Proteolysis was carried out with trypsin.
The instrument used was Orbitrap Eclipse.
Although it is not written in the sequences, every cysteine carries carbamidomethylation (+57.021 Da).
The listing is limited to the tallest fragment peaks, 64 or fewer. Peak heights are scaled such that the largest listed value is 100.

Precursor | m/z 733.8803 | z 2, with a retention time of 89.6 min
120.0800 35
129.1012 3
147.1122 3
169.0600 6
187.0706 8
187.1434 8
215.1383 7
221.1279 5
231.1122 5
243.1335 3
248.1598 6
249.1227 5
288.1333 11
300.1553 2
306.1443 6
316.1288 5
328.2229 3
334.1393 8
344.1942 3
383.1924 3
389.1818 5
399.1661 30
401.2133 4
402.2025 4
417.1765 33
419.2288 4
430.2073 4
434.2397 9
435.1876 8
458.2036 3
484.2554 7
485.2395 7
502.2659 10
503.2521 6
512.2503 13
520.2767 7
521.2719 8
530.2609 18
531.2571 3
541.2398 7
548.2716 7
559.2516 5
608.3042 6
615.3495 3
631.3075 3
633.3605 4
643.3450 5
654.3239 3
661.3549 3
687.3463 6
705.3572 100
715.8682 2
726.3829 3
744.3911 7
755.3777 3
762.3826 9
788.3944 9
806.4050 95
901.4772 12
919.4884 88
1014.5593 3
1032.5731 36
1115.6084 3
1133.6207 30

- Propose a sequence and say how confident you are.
  EGFTLLTPSSWTK [0.99]

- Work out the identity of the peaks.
  705.3572  y6
806.4050  y7
919.4884  y8
1032.5731  y9
120.0800  Imm-F
417.1765  b4-18
1133.6207  y10
530.2609  b5-18
901.4772  y8-18
288.1333  internal WT
434.2397  y3
788.3944  y7-18
187.0706  b2
435.1876  b4
521.2719  y4
334.1393  b3
187.1434  internal TL-28
744.3911  b7-18
520.2767  a5
215.1383  internal TL
548.2716  b5
169.0600  b2-18
248.1598  y2
687.3463  y6-18
608.3042  y5
306.1443  a3
231.1122  internal FT-18
249.1227  internal FT
559.2516  internal PSSWT
221.1279  internal FT-28
316.1288  b3-18
643.3450  b6-18
419.2288  internal GFTL
633.3605  a6
1115.6084  y10-18
458.2036  internal PSSW
147.1122  y1
661.3549  b6
1014.5593  y9-18
328.2229  internal TLL
129.1012  y1-18

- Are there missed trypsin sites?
  It has none.